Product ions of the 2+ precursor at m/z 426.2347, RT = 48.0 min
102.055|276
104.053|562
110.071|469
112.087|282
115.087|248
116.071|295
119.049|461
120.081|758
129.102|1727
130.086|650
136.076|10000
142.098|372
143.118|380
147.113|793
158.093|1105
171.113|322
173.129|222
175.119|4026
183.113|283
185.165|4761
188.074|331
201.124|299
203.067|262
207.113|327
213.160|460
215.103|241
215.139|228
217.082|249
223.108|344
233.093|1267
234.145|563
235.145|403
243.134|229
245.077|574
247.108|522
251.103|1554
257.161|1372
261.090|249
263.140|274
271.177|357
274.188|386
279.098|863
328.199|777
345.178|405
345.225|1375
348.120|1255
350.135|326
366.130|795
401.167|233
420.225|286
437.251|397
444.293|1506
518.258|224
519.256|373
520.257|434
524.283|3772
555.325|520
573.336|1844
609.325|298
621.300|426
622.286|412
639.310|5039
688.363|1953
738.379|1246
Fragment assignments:
175.119 y1 +R
274.188 y2 +V
437.251 y3 +Y
524.283 y4 +S
639.310 y5 +D
738.379 y6 +V
213.160 b2 +LV
158.093 y1-NH3
257.161 y2-NH3
420.225 y3-NH3
621.300 y5-H2O
622.286 y5-NH3
185.165 a2
203.067 DS internal
215.103 VD internal
223.108 SY-CO internal
233.093 SY-H2O internal
235.145 YV-CO internal
251.103 SY internal
263.140 YV internal
348.120 DSY-H2O internal
366.130 DSY internal
112.087 R-NH3 immonium
136.076 Y immonium
Top candidate: LVDSYVR (99%)
Molecular formula: C38H62N10O12
Calculated monoisotopic mass: 850.4549 Da
Precursor mass error: -0.0 ppm
Share of listed intensity explained: 64%
Source protein: Polyribonucleotide nucleotidyltransferase (pnp, D5RFI6)
Residues: 619-625
Observed mass: 850.455 Da
Residues the ladder does not order: none
Probably mixed in: YDEVGLR/2 at m/z 426.22, with b2 279.098, y3 345.225, y4 444.293, y5 573.336, y6 688.363

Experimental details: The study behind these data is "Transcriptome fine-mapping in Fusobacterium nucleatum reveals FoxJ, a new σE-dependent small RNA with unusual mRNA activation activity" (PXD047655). Sample origin: Fusobacterium nucleatum subsp. nucleatum ATCC 23726. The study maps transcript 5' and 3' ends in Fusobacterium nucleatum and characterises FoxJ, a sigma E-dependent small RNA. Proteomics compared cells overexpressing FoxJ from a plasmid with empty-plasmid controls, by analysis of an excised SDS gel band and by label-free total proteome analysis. Conditions of this sample: strain: ATCC 23726; material: cells; genome: NZ_CP028109.1. The proteins underwent trypsin digestion. Instrument = Orbitrap Fusion; fragmentation = HCD.